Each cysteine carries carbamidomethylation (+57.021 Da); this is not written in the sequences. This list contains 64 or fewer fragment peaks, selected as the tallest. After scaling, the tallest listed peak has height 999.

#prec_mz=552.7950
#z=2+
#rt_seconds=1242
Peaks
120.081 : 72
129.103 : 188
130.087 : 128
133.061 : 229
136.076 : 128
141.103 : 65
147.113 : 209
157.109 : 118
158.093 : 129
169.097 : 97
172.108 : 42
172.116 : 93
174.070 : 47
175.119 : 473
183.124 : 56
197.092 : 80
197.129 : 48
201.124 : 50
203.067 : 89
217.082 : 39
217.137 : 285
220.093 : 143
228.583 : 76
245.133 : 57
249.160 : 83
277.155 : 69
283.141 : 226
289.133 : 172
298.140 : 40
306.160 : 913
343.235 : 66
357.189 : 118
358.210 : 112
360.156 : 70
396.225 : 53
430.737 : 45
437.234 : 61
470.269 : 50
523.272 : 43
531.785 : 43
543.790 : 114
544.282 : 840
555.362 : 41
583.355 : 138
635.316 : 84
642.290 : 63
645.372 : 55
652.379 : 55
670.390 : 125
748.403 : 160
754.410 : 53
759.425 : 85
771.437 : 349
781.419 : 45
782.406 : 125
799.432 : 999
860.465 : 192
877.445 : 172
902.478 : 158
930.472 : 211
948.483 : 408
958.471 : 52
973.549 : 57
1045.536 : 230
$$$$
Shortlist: {"RAEILSEMR": 0.99}
Error: -0.3 ppm; Cleavages seen: 8 of 8; Source protein: 2'-5'-oligoadenylate synthase 3 (OAS3, Q9Y6K5); Residues: 94-102; Organism: Homo sapiens; Order taken from the database: none
What each peak is: 157.11 -> y1-H2O | 158.09 -> y1-NH3 | 175.12 -> y1 | 201.12 -> int. LS | 217.08 -> int. SE | 289.13 -> y2-NH3 | 306.16 -> y2 | 357.19 -> b3 | 470.27 -> b4 | 543.79 -> precursor-H2O^2 | 544.28 -> precursor-NH3^2 | 555.36 -> a5 | 583.36 -> b5 | 635.32 -> y5 | 652.38 -> b6-H2O | 670.39 -> b6 | 748.40 -> y6 | 771.44 -> a7 | 781.42 -> b7-H2O | 782.41 -> b7-NH3 | 799.43 -> b7 | 877.45 -> y7 | 902.48 -> a8 | 930.47 -> b8 | 948.48 -> y8

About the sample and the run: Sampled organism(s): Homo sapiens. Proteins were proteolysed with trypsin. For these measurements the instrument was Orbitrap Exploris 480 and fragmentation was done by HCD.